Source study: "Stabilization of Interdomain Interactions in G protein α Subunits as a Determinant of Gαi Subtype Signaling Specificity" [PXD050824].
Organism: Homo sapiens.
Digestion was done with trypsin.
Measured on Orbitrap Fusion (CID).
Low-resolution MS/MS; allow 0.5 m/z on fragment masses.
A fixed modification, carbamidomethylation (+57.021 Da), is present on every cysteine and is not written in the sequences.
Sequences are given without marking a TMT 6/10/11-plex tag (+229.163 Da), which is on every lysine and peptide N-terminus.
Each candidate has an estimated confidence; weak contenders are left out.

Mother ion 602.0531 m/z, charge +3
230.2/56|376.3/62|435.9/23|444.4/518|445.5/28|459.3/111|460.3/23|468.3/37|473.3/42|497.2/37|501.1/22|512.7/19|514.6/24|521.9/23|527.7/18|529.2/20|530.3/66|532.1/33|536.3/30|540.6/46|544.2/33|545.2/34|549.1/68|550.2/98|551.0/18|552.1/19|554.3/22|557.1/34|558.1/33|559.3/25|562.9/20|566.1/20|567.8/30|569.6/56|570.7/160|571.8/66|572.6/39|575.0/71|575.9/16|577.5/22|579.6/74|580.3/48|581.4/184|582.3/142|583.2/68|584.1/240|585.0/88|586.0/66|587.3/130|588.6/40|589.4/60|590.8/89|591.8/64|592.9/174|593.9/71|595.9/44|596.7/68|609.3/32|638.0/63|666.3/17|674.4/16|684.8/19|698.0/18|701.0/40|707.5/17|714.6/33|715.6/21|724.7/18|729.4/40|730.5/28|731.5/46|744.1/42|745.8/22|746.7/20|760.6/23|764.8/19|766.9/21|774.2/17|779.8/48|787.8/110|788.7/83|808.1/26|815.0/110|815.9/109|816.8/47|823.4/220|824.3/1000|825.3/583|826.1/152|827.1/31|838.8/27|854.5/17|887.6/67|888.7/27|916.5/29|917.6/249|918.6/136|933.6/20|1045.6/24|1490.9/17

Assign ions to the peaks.
ion	m/z
y1	376.3
y4 2+	444.4
b4 2+	459.3
y2	473.3
y3	530.3
a1	559.3
b1	587.3
y7 2+	609.3
b5 2+	638.0
b2	674.4
y4	887.6
y4 isotope	888.7
b4	917.6
b4 isotope	918.6

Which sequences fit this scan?
* KSQDKGPK, secure

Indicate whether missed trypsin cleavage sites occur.
2: after K1 and K5.

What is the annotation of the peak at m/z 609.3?
m/z 609.3 is identified as y7 2+, representing the last 7 residues (SQDKGPK), charge 2+.